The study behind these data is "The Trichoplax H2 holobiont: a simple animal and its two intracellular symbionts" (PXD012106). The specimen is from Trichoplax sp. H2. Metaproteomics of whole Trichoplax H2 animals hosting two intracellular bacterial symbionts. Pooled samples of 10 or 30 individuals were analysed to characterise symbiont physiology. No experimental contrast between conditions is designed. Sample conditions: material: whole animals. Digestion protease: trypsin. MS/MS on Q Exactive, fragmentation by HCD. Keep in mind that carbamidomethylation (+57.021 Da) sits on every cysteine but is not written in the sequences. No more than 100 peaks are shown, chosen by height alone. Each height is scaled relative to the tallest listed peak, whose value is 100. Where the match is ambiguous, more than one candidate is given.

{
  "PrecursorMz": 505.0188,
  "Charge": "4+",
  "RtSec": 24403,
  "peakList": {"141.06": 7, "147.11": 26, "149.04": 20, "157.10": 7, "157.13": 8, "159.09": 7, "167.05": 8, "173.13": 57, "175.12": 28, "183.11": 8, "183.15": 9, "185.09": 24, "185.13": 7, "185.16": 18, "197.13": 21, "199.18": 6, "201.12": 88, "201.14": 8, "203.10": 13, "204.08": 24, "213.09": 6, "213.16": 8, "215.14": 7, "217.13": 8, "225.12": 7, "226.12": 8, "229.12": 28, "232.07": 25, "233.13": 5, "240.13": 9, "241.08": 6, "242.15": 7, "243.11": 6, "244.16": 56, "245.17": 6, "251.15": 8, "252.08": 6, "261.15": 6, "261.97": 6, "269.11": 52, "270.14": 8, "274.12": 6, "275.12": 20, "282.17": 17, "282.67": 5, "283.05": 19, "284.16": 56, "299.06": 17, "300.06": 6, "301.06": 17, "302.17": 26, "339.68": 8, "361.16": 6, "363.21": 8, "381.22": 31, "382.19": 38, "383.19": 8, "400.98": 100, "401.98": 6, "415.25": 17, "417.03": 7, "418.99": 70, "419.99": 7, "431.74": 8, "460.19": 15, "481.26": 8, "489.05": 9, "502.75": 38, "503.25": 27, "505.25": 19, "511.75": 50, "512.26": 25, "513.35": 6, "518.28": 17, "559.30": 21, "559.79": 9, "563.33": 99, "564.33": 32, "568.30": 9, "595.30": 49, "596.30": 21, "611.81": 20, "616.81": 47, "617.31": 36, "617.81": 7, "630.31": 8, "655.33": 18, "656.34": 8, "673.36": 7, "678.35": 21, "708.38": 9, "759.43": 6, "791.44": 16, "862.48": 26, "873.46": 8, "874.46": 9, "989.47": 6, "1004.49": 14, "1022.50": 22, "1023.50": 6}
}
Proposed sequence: MHLVNISSICALDPYKR - very likely, 90%
PTMs: only the fixed ones | Chemical formula: C88H145N25O25S2 | Precursor error: +8.7 ppm | Explained intensity: 37% | Backbone bonds with an ion: 13 of 16 | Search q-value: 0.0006 | Source protein: Sepiapterin reductase (TRIADDRAFT_58441, B3S2B2) | Residues: 151-167 | Precursor neutral mass: 2016.046 Da | Residues the ladder does not order: M1-H2, P14-K16
Matched peaks:
175.12 → y(1)+
269.11 → b(2)+
282.17 → y(4)++
282.67 → y(4)++ 13C
339.68 → y(5)++
382.19 → b(3)+
383.19 → b(3)+ 13C
431.74 → y(7)++
460.19 → int CALD
481.26 → b(4)+
502.75 → y(8)-H2O++
503.25 → y(8)-H2O++ 13C
511.75 → y(8)++
512.26 → y(8)++ 13C
559.30 → y(9)-H2O++
559.79 → y(9)-H2O++ 13C
563.33 → y(4)+
564.33 → y(4)+ 13C
568.30 → y(9)++
595.30 → b(5)+
596.30 → b(5)+ 13C
611.81 → y(10)++
655.33 → y(11)++
678.35 → y(5)+
708.38 → b(6)+
791.44 → y(6)+
862.48 → y(7)+
1004.49 → y(8)-H2O+
1022.50 → y(8)+
1023.50 → y(8)+ 13C